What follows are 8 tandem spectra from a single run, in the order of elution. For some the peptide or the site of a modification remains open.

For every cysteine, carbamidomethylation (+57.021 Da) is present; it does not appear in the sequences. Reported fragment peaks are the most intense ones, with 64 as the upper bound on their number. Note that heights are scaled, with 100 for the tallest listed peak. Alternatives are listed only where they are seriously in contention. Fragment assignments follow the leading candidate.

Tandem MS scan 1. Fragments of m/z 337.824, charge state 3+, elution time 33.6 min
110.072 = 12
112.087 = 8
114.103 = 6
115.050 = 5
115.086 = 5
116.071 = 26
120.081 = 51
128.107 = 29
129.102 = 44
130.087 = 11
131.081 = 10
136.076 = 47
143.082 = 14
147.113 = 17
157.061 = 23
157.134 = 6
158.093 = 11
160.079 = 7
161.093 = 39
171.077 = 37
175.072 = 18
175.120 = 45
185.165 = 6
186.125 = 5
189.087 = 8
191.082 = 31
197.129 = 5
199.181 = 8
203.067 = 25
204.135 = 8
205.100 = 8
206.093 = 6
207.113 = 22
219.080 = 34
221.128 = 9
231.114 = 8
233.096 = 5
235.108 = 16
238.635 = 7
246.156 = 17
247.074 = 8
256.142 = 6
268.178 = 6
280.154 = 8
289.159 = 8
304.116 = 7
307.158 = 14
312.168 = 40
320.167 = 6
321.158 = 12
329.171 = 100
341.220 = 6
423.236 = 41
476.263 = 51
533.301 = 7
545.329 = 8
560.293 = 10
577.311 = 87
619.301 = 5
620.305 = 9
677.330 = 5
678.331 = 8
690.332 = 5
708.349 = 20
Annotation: 175.120 y1 +R, 246.156 y2 +A, 476.263 y4 +VM, 238.635 y4²⁺, 577.311 y5 +T, 289.159 y5²⁺, 708.349 y6 +M, 189.087 b2 +TS, 304.116 b3 +D, 158.093 y1-NH3, 560.293 y5-NH3, 280.154 y5-H2O²⁺, 690.332 y6-H2O, 171.077 b2-H2O, 161.093 a2, 112.087 R-NH3 immonium
Best candidate: TSDMTVMAR
ID confidence: 0.75

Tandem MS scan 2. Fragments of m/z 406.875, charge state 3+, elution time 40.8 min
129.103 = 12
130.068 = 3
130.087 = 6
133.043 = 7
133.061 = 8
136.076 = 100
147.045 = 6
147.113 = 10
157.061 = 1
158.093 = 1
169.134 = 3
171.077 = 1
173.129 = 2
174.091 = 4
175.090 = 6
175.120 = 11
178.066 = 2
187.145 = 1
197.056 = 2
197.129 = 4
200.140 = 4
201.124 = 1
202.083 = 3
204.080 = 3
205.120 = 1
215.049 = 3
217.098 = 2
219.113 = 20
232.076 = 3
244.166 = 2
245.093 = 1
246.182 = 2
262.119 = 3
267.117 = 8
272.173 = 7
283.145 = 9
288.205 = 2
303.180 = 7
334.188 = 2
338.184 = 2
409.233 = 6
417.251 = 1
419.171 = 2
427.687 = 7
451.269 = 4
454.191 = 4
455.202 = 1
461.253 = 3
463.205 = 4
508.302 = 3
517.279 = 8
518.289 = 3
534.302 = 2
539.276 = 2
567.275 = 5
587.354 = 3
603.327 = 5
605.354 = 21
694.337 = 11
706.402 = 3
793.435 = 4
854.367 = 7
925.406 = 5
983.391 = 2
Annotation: 175.120 y1 +R, 272.173 y2 +P, 409.233 y3 +H, 205.120 y3²⁺, 508.302 y4 +V, 605.354 y5 +P, 303.180 y5²⁺, 706.402 y6 +T, 793.435 y7 +S, 158.093 y1-NH3, 283.145 a2, 169.134 int PV-CO, 197.129 int PV, 202.083 int NS, 262.119 int FN, 334.188 int PVH, 136.076 Y immonium
Best candidate: YFNSTPVHPR selected as M+1
ID confidence: 0.99
Species: Bombyx mori
Stretches of unproven order: Y1-N3

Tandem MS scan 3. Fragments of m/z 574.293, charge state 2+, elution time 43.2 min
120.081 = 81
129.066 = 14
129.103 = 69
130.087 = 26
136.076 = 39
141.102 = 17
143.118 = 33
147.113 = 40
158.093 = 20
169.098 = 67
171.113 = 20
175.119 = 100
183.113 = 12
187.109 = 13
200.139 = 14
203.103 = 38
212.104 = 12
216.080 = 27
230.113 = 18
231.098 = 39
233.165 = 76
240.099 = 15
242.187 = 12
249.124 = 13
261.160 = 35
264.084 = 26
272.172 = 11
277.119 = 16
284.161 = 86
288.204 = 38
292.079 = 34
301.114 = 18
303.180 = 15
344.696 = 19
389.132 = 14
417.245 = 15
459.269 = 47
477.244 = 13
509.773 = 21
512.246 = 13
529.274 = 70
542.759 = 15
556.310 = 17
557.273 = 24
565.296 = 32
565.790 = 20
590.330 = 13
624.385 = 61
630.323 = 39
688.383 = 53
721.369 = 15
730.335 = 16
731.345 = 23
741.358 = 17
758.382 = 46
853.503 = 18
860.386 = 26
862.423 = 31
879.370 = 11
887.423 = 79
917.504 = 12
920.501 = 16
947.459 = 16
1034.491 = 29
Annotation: 175.119 y1 +R, 303.180 y3 +GA, 529.274 y5 +PE, 630.323 y6 +T, 758.382 y7 +Q, 887.423 y8 +E, 1034.491 y9 +F, 261.160 b2 +IF, 158.093 y1-NH3, 512.246 y5-NH3, 741.358 y7-NH3, 233.165 a2, 120.081 F immonium
Best candidate: IFEQTPEGAR
ID confidence: 0.90
Stretches of unproven order: P6-E7, G8-A9

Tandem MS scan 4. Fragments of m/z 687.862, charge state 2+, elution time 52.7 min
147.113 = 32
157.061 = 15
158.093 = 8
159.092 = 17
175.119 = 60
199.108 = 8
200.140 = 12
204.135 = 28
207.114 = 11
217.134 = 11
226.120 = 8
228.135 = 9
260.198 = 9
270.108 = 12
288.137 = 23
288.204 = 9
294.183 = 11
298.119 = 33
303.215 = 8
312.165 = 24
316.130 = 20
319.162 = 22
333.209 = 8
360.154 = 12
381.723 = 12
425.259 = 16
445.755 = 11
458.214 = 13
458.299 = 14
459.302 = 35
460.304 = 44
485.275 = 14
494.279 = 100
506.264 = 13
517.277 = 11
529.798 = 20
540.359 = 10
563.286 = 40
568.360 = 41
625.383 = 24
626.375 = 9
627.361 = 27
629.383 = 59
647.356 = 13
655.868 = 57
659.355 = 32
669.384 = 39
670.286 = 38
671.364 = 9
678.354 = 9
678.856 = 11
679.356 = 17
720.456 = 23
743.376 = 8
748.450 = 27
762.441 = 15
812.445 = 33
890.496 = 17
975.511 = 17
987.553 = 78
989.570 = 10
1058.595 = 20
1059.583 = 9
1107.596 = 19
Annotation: 175.119 y1 +R, 288.204 y2 +L, 425.259 y3 +H, 625.383 y5 +SL, 762.441 y6 +H, 381.723 y6²⁺, 890.496 y8 +GA, 445.755 y8²⁺, 987.553 y9 +P, 494.279 y9²⁺, 1058.595 y10 +A, 529.798 y10²⁺, 316.130 b2 +EW, 158.093 y1-NH3, 485.275 y9-H2O²⁺, 298.119 b2-H2O, 288.137 a2, 678.354 p-H2O²⁺, 226.120 int APG, 159.092 W immonium, 678.856 p-H2O²⁺ isotope, 679.356 p-H2O²⁺ 2nd isotope
Best candidate: EWAPGAHSLHLR selected as M+1
ID confidence: 0.99
Species: Bombyx mori
Stretches of unproven order: E1-W2, G5-A6, S8-L9

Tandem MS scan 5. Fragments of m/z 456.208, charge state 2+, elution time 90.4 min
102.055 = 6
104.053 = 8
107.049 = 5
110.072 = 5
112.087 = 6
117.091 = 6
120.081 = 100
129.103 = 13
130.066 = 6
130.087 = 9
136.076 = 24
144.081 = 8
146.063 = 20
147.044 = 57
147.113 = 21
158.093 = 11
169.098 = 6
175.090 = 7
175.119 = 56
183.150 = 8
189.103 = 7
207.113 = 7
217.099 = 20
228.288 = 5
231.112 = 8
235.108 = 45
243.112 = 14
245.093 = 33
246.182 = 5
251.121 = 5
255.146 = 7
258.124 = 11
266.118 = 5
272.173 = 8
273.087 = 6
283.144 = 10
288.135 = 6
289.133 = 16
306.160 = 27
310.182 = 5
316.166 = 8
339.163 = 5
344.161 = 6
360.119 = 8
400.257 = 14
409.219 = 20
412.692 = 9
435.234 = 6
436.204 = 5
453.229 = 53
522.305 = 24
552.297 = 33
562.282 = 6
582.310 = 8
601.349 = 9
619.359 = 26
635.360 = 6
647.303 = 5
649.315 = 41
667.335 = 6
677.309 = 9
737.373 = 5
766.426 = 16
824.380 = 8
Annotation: 175.119 y1 +R, 306.160 y2 +M, 453.229 y3 +F, 552.297 y4 +V, 649.315 y5 +D(-18.01), 360.119 b3 +DFD(-18.01), 158.093 y1-NH3, 289.133 y2-NH3, 436.204 y3-NH3, 245.093 b2-H2O, 235.108 a2, 344.161 int FD(-18.01)V, 104.053 M immonium, 112.087 R-NH3 immonium, 120.081 F immonium
Best candidate: DFD(-18.01)VFMR
ID confidence: 0.55
Next best: D(-18.01)FDVFMR (0.30)

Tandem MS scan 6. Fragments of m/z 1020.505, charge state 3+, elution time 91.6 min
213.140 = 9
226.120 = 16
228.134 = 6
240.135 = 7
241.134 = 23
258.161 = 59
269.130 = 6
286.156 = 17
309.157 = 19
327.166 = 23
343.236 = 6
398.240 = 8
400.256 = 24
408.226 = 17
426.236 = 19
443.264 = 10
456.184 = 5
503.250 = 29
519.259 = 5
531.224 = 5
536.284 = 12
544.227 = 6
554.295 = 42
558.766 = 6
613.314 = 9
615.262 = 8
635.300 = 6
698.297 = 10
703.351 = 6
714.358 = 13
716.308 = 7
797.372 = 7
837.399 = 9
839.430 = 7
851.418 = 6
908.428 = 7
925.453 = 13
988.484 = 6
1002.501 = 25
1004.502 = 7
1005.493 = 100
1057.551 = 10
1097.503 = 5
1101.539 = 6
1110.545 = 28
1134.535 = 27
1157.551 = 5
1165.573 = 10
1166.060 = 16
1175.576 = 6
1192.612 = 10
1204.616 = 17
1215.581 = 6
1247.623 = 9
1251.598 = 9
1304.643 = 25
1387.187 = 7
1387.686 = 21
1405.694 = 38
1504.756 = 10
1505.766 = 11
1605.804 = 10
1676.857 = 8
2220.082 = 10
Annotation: 613.314 y4, 714.358 y5 +T, 851.418 y6 +H, 908.428 y7 +G, 1005.493 y8 +P, 503.250 y8²⁺, 1134.535 y9 +E, 1247.623 y10 +L, 1304.643 y11 +G, 1405.694 y12 +T, 703.351 y12²⁺, 1504.756 y13 +V, 1605.804 y14 +T, 1676.857 y15 +A, 1004.502 y18²⁺ +TTE, 2220.082 y20 +PD, 1110.545 y20²⁺, 1387.187 y26²⁺, 286.156 b2 +WV, 839.430 b8, 558.766 y9-H2O²⁺, 1387.686 y12-H2O, 1101.539 y20-H2O²⁺, 1165.573 y21-H2O²⁺, 1166.060 y21-NH3²⁺, 1215.581 y22-NH3²⁺, 258.161 a2, 226.120 int QP, 228.134 int VQ, 327.166 int PAGT, 426.236 int TVQP, 544.227 int PDTTE, 554.295 int PAGTVQ, 615.262 int PDTTEA, 1505.766 y13 isotope
Best candidate: WVPAGTVQPDTTEATVTGLEPGHTYQFR selected as M+1
ID confidence: 0.99
Species: Bombyx mori
Stretches of unproven order: W1-V2, P3-Q8, P9-D10, T11-E13, Y25-R28

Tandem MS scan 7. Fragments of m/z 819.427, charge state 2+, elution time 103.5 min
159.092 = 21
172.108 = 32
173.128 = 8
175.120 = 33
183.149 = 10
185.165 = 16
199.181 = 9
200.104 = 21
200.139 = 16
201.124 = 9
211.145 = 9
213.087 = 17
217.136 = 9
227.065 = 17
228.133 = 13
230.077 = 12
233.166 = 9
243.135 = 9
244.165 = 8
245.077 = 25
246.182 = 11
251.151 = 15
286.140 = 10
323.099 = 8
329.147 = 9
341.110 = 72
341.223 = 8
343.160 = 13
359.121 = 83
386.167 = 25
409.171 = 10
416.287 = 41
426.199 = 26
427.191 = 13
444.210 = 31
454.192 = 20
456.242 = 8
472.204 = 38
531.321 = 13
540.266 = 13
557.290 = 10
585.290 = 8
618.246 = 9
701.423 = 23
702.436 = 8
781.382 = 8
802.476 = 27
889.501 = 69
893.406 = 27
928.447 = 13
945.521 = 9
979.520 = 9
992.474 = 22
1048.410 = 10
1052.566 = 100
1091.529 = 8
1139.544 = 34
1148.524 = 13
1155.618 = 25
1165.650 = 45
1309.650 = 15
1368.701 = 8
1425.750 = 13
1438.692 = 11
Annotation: 246.182 y2 +VK, 416.287 y4 +GL, 531.321 y5 +D, 701.423 y7 +GL, 802.476 y8 +T, 889.501 y9 +S, 1052.566 y10 +Y, 1165.650 y11 +L, 245.077 b2 +ED, 359.121 b3 +N, 472.204 b4 +L, 585.290 b5 +L, 227.065 b2-H2O, 341.110 b3-H2O, 454.192 b4-H2O, 444.210 a4, 200.139 int NL-CO, 228.133 int NL, 230.077 int DN, 286.140 int GLD, 343.160 int DNL, 409.171 int YSTG
Best candidate: EDNLLYSTGLDGLVK selected as M+1
ID confidence: 0.99
Species: Bombyx mori
Stretches of unproven order: E1-D2, G9-L10, G12-L13, V14-K15

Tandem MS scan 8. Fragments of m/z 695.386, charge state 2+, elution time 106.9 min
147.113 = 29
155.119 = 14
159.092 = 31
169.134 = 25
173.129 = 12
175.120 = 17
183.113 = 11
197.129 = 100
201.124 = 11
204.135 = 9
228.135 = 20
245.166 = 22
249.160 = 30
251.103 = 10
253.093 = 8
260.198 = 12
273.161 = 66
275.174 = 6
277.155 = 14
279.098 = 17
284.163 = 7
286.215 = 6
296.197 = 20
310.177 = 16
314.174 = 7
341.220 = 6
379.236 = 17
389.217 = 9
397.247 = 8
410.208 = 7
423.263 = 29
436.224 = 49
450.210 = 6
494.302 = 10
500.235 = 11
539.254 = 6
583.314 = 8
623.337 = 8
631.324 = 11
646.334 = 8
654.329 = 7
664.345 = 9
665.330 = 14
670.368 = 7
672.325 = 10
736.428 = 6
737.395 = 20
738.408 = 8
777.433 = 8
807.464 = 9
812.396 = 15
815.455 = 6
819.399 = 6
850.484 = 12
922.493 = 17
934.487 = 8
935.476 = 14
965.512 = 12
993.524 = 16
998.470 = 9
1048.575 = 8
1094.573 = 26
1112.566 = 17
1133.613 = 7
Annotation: 147.113 y1 +K, 310.177 y2 +Y, 423.263 y3 +I, 494.302 y4 +A, 623.337 y5 +E, 736.428 y6 +I, 807.464 y7 +A, 922.493 y8 +D, 993.524 y9 +A, 1094.573 y10 +T, 197.129 b2 +(+26.02)-LG, 296.197 b3 +V, 397.247 b4 +T, 583.314 b6 +AD, 379.236 b4-H2O, 169.134 a2, 314.174 int AIE
Best candidate: (+26.02)-LGVTADAIEAIYK
ID confidence: 0.85
Species: Bombyx mori
Stretches of unproven order: L1-G2

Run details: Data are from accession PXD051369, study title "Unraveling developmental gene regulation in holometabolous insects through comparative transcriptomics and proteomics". Sample: Bombyx mori. Sample conditions: material: whole animal; time: pupa, day 3 post-pupation; stage: pupa. Cleaved with trypsin. The fragmentation method was HCD, and the measurements were made on Orbitrap Exploris 480.